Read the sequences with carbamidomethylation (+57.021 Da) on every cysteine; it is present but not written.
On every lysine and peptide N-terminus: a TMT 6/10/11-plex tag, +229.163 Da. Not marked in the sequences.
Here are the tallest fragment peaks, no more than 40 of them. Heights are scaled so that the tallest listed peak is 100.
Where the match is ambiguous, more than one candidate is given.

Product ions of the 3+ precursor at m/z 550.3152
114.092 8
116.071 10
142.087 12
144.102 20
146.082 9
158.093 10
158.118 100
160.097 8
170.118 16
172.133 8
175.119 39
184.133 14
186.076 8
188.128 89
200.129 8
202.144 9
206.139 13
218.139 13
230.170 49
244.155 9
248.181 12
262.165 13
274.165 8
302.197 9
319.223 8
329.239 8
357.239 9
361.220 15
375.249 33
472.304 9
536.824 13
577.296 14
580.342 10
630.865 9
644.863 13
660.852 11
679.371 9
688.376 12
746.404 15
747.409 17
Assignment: VKQEESESVR
How sure: 0.99
Chemical formula: C64[13C]8H123N17[15N]2O24
Precursor mass error: +2.4 ppm
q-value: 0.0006
Species: Mus musculus
Precursor neutral mass: 1647.924 Da
Peak annotations: 175.119 [y(1) +R], 361.220 [y(3) +SV], 577.296 [y(5) +SE], 660.852 [y(9)^2], 329.239 [b(1) +V], 472.304 [b(4)^2 +KQE], 536.824 [b(5)^2 +E], 580.342 [b(6)^2 +S], 644.863 [b(7)^2 +E], 688.376 [b(8)^2 +S], 158.093 [y(1)-17], 679.371 [b(8)-18^2], 230.170 [whole tag]

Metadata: The sample was sourced from Mus musculus. Conditions of this sample: strain: C57BL/6 background; material: tibialis anterior muscle; health: mixed: healthy and Duchenne muscular dystrophy models; time: 16 weeks of age; multiplexed genotypes: wild type, mdx, mdx52 (3 mice each); fraction: IEF fraction 72. Enzyme: trypsin. How were the spectra acquired? On Q Exactive, using HCD.